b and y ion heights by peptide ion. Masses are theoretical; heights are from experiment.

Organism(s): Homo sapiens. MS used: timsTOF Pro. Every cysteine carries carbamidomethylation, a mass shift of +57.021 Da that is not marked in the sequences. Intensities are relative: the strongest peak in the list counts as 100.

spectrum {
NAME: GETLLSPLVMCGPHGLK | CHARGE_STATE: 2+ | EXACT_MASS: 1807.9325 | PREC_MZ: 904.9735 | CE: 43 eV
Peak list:
288.119 ... 100 [b3]
317.218 ... 60 [y3]
401.203 ... 56 [b4]
454.277 ... 34 [y4]
514.287 ... 63 [b5]
551.330 ... 31 [y5]
601.319 ... 69 [b6]
608.352 ... 64 [y6]
698.372 ... 11 [b7]
768.382 ... 55 [y7]
811.456 ... 51 [b8]
899.423 ... 51 [y8]
998.491 ... 23 [y9]
1111.575 ... 24 [y10]
1208.628 ... 89 [y11]
1295.660 ... 36 [y12]
1408.744 ... 32 [y13]
}

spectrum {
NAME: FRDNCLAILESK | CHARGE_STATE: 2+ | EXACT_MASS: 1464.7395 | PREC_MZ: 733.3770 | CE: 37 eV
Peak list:
234.145 ... 100 [y2]
304.177 ... 73 [b2]
363.187 ... 32 [y3]
419.204 ... 59 [b3]
476.271 ... 32 [y4]
533.247 ... 38 [b4]
589.356 ... 27 [y5]
660.393 ... 100 [y6]
693.277 ... 99 [b5]
806.361 ... 14 [b6]
877.398 ... 84 [b7]
933.507 ... 32 [y8]
990.483 ... 31 [b8]
1232.609 ... 27 [b10]
}

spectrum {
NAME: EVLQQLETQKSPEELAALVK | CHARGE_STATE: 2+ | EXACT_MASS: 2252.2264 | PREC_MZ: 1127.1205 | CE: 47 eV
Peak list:
229.118 ... 100 [b2]
359.265 ... 40 [y3]
430.302 ... 85 [y4]
470.261 ... 75 [b4]
501.340 ... 53 [y5]
598.320 ... 65 [b5]
614.424 ... 16 [y6]
711.404 ... 47 [b6]
743.466 ... 24 [y7]
840.446 ... 34 [b7]
941.494 ... 50 [b8]
969.562 ... 76 [y9]
1056.594 ... 38 [y10]
1069.552 ... 75 [b9]
1184.688 ... 68 [y11]
1197.647 ... 15 [b10]
1284.679 ... 47 [b11]
1312.747 ... 15 [y12]
1413.795 ... 18 [y13]
1542.837 ... 18 [y14]
}

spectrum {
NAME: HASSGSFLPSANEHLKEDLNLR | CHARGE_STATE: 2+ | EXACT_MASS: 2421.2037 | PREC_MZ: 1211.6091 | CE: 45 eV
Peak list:
383.167 ... 47 [b4]
440.189 ... 77 [b5]
515.330 ... 87 [y4]
630.357 ... 94 [y5]
674.289 ... 42 [b7]
787.373 ... 100 [b8]
1000.579 ... 42 [y8]
1042.495 ... 19 [b11]
1285.581 ... 42 [b13]
}

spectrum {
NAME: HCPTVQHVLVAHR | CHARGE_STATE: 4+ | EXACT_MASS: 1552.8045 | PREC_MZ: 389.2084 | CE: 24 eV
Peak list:
298.097 ... 51 [b2]
312.178 ... 63 [y2]
362.166 ... 76 [b6^2]
383.215 ... 65 [y3]
496.197 ... 32 [b4]
595.266 ... 57 [b5]
595.367 ... 76 [y5]
694.436 ... 51 [y6]
723.324 ... 100 [b6]
831.495 ... 61 [y7]
860.383 ... 13 [b7]
}

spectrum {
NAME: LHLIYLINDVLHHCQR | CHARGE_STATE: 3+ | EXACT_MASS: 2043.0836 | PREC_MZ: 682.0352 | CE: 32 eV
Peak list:
251.150 ... 59 [b2]
364.234 ... 100 [b3]
377.237 ... 67 [b6^2]
475.243 ... 52 [y7^2]
477.318 ... 25 [b4]
548.313 ... 36 [b9^2]
589.778 ... 18 [y9^2]
600.267 ... 54 [y4]
640.382 ... 10 [b5]
646.320 ... 56 [y10^2]
702.862 ... 9 [y11^2]
737.326 ... 45 [y5]
753.466 ... 11 [b6]
784.394 ... 58 [y12^2]
840.936 ... 42 [y13^2]
850.410 ... 23 [y6]
897.478 ... 92 [y14^2]
966.007 ... 11 [y15^2]
1064.505 ... 20 [y8]
1178.548 ... 19 [y9]
}

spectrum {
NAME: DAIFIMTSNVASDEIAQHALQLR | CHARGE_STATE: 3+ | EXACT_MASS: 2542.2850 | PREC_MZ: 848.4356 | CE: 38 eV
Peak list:
288.203 ... 14 [y2]
300.155 ... 51 [b3]
369.224 ... 6 [y6^2]
416.262 ... 14 [y3]
447.224 ... 100 [b4]
529.346 ... 16 [y4]
560.308 ... 33 [b5]
600.383 ... 23 [y5]
690.865 ... 57 [y12^2]
691.348 ... 20 [b6]
726.384 ... 15 [y13^2]
737.442 ... 14 [y6]
775.918 ... 15 [y14^2]
792.396 ... 28 [b7]
832.939 ... 19 [y15^2]
865.500 ... 21 [y7]
876.455 ... 56 [y16^2]
926.979 ... 25 [y17^2]
936.537 ... 14 [y8]
992.499 ... 34 [y18^2]
993.471 ... 17 [b9]
1049.042 ... 39 [y19^2]
1049.621 ... 13 [y9]
1092.539 ... 23 [b10]
1122.576 ... 13 [y20^2]
1163.577 ... 21 [b11]
1178.664 ... 20 [y10]
1293.691 ... 6 [y11]
1451.760 ... 13 [y13]
}

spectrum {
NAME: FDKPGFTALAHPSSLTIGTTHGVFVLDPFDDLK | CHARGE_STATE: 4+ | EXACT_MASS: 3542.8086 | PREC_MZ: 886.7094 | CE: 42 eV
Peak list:
260.197 ... 65 [y2]
367.690 ... 34 [y6^2]
375.224 ... 46 [y3]
391.198 ... 44 [b3]
432.716 ... 35 [b8^2]
488.250 ... 32 [b4]
490.251 ... 35 [y4]
545.272 ... 31 [b5]
593.306 ... 19 [b11^2]
604.814 ... 34 [y10^2]
685.349 ... 31 [b13^2]
692.340 ... 7 [b6]
728.865 ... 32 [b14^2]
734.372 ... 100 [y6]
793.388 ... 43 [b7]
849.399 ... 32 [y7]
864.425 ... 18 [b8]
937.488 ... 32 [y17^2]
962.483 ... 8 [y8]
988.012 ... 24 [y18^2]
1022.031 ... 40 [b20^2]
1048.546 ... 7 [b10]
1061.551 ... 15 [y9]
1131.586 ... 7 [y21^2]
1180.113 ... 39 [y22^2]
1185.605 ... 33 [b11]
1208.620 ... 30 [y10]
1242.140 ... 9 [b24^2]
1248.642 ... 18 [y23^2]
1291.674 ... 54 [b25^2]
1340.703 ... 26 [y25^2]
1501.769 ... 32 [y13]
}

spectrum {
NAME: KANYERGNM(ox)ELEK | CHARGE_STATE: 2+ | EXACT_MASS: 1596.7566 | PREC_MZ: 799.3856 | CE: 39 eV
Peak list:
276.155 ... 67 [y2]
389.239 ... 38 [y3]
518.282 ... 100 [y4]
606.288 ... 40 [b5]
836.382 ... 20 [y7]
1080.489 ... 42 [b9]
1209.532 ... 9 [b10]
1322.616 ... 9 [b11]
}

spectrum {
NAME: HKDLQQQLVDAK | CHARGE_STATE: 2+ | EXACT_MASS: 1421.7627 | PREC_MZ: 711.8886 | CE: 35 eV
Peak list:
218.150 ... 97 [y2]
266.161 ... 84 [b2]
333.177 ... 98 [y3]
381.188 ... 24 [b3]
432.245 ... 89 [y4]
494.272 ... 11 [b4]
545.329 ... 49 [y5]
622.331 ... 50 [b5]
673.388 ... 26 [y6]
750.389 ... 25 [b6]
801.446 ... 52 [y7]
878.448 ... 43 [b7]
929.505 ... 26 [y8]
991.532 ... 68 [b8]
1042.589 ... 43 [y9]
1090.600 ... 10 [b9]
1157.616 ... 100 [y10]
1205.627 ... 11 [b10]
1276.664 ... 48 [b11]
1285.711 ... 22 [y11]
}

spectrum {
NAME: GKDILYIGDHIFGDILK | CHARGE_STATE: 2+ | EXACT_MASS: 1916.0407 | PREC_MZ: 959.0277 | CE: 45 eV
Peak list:
260.197 ... 10 [y2]
301.151 ... 51 [b3]
373.281 ... 44 [y3]
414.235 ... 100 [b4]
488.308 ... 18 [y4]
527.319 ... 52 [b5]
545.329 ... 17 [y5]
690.382 ... 39 [b6]
692.398 ... 33 [y6]
803.466 ... 44 [b7]
805.482 ... 33 [y7]
860.488 ... 50 [b8]
942.541 ... 10 [y8]
975.515 ... 10 [b9]
1057.568 ... 21 [y9]
1112.573 ... 11 [b10]
1114.589 ... 64 [y10]
1225.658 ... 28 [b11]
1227.673 ... 8 [y11]
1372.726 ... 40 [b12]
1390.737 ... 35 [y12]
1503.821 ... 30 [y13]
1544.774 ... 10 [b14]
}

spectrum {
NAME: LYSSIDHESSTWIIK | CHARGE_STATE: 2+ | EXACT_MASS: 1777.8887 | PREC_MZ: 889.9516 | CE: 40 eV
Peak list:
260.197 ... 79 [y2]
277.155 ... 37 [b2]
373.281 ... 35 [y3]
451.219 ... 94 [b4]
559.360 ... 85 [y4]
564.303 ... 39 [b5]
660.408 ... 77 [y5]
679.330 ... 71 [b6]
747.440 ... 40 [y6]
816.389 ... 16 [b7]
834.472 ... 100 [y7]
963.515 ... 100 [y8]
1100.573 ... 44 [y9]
1215.600 ... 35 [y10]
1220.543 ... 66 [b11]
1328.684 ... 48 [y11]
}

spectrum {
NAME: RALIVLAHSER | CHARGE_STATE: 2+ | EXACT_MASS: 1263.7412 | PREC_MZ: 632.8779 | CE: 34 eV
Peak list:
304.162 ... 51 [y2]
341.230 ... 55 [b3]
391.194 ... 36 [y3]
454.314 ... 24 [b4]
528.253 ... 45 [y4]
553.382 ... 88 [b5]
599.290 ... 87 [y5]
666.466 ... 71 [b6]
712.374 ... 44 [y6]
737.503 ... 100 [b7]
811.442 ... 41 [y7]
874.562 ... 21 [b8]
924.526 ... 17 [y8]
961.594 ... 21 [b9]
1037.610 ... 23 [y9]
1090.637 ... 11 [b10]
1108.647 ... 71 [y10]
}

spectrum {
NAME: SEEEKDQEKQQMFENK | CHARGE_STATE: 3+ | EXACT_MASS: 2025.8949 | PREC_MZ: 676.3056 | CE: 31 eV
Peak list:
217.082 ... 53 [b2]
261.156 ... 95 [y2]
346.124 ... 34 [b3]
390.198 ... 45 [y3]
668.307 ... 100 [y5]
680.305 ... 81 [b11^2]
718.289 ... 56 [b6]
745.825 ... 77 [b12^2]
796.366 ... 34 [y6]
846.348 ... 19 [b7]
924.424 ... 56 [y7]
1103.485 ... 52 [b9]
1231.544 ... 63 [b10]
}